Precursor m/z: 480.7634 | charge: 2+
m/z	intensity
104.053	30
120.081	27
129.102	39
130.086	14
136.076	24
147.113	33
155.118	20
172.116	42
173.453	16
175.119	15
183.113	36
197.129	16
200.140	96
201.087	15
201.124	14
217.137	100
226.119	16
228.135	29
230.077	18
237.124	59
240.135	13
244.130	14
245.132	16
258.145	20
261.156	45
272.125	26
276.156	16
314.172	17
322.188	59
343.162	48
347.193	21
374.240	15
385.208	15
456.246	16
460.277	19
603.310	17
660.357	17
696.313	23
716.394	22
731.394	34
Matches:
  MLINDINK (99%)
Mods: none | Matched intensity: 36% | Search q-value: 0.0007 | Precursor neutral mass: 959.512 Da
Matched peaks:
104.053	30	imm(M)
120.081	27	?
129.102	39	y1-H2O
130.086	14	y1-NH3
136.076	24	?
147.113	33	y1
155.118	20	?
172.116	42	?
173.453	16	?
175.119	15	?
183.113	36	?
197.129	16	?
200.140	96	?
201.087	15	?
201.124	14	?
217.137	100	a2
226.119	16	?
228.135	29	?
230.077	18	?
237.124	59	?
240.135	13	?
244.130	14	y2-NH3
245.132	16	b2
258.145	20	?
261.156	45	y2
272.125	26	?
276.156	16	?
314.172	17	?
322.188	59	?
343.162	48	internal IND
347.193	21	?
374.240	15	y3
385.208	15	?
456.246	16	internal LIND
460.277	19	?
603.310	17	y5
660.357	17	?
696.313	23	?
716.394	22	y6
731.394	34	?

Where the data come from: In terms of species, the sample is from Fusobacterium nucleatum subsp. nucleatum ATCC 23726. The study maps transcript 5' and 3' ends in Fusobacterium nucleatum and characterises FoxJ, a sigma E-dependent small RNA. Proteomics compared cells overexpressing FoxJ from a plasmid with empty-plasmid controls, by analysis of an excised SDS gel band and by label-free total proteome analysis. Sample details: strain: ATCC 23726; material: cells; genome: NZ_CP028109.1. Proteins were digested with trypsin. Instrument = Orbitrap Fusion; fragmentation = HCD.